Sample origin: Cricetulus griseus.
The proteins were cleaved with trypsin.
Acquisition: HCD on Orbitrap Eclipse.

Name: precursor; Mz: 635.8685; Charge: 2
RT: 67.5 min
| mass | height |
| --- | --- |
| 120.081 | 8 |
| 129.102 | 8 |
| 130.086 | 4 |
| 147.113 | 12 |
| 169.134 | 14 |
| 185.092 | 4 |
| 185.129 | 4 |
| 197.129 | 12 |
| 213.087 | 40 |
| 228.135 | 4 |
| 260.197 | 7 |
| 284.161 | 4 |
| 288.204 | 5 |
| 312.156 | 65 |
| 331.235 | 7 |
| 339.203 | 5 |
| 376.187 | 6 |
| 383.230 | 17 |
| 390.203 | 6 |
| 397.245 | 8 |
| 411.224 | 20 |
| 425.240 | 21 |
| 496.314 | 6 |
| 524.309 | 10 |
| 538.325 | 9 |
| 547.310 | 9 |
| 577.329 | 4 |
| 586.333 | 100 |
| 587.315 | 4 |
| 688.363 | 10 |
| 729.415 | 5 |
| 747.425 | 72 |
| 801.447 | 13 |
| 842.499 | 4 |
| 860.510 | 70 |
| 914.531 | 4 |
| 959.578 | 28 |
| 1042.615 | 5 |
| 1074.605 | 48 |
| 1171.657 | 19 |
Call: VPDVILSSEALK
Estimated probability: 0.99
Modifications: none | Molecular formula: C57H99N13O19 | Explained intensity: 89% | Bonds covered: 9 of 11 | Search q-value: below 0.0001 | Precursor neutral mass: 1269.722 Da | Residues the ladder does not order: L6-S7, S8-E9
Identified fragments:
mz,ion
147.11,y1
260.20,y2
331.24,y3
547.31,y5
747.43,y7
860.51,y8
959.58,y9
1074.61,y10
1171.66,y11
586.33,y11^2
197.13,b2
312.16,b3
411.22,b4
524.31,b5
129.10,y1-18
130.09,y1-17
729.42,y7-18
842.50,y8-18
577.33,y11-18^2
169.13,a2
284.16,a3
383.23,a4
496.31,a5
185.09,int. PD-28
185.13,int. AL
213.09,int. PD
425.24,int. PDVI
538.33,int. PDVIL